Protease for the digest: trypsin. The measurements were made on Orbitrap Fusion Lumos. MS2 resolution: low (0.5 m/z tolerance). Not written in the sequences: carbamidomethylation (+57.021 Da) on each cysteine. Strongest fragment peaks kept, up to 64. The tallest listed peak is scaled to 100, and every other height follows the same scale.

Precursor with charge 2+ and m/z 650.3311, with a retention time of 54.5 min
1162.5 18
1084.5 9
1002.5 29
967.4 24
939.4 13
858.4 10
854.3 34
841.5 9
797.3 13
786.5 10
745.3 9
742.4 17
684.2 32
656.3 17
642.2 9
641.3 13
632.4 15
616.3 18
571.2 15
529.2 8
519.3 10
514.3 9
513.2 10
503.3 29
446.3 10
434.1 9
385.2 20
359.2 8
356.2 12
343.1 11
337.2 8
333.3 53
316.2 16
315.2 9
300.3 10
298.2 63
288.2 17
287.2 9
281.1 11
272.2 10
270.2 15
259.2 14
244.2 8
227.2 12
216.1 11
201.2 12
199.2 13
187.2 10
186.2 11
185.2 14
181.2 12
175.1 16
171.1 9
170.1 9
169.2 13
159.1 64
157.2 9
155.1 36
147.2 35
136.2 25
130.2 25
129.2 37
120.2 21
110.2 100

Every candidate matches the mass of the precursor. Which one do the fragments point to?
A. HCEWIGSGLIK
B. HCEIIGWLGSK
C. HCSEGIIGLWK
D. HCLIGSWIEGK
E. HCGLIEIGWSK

HCSEGIIGLWK, labeled C. Count of matched b and y ions: 6 for A, 4 for B, 17 for C, 10 for D and 4 for E.

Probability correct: 99%
Ions assigned: 129.2 [y1-H2O] | 147.2 [y1] | 159.1 [W immonium] | 270.2 [a2] | 298.2 [b2] | 315.2 [y2-H2O] | 316.2 [y2-NH3] | 333.3 [y2] | 385.2 [b3] | 446.3 [y3] | 503.3 [y4] | 571.2 [b5] | 616.3 [y5] | 641.3 [prec-H2O^2] | 684.2 [b6] | 786.5 [y7] | 797.3 [b7] | 854.3 [b8] | 967.4 [b9] | 1002.5 [y9] | 1162.5 [y10]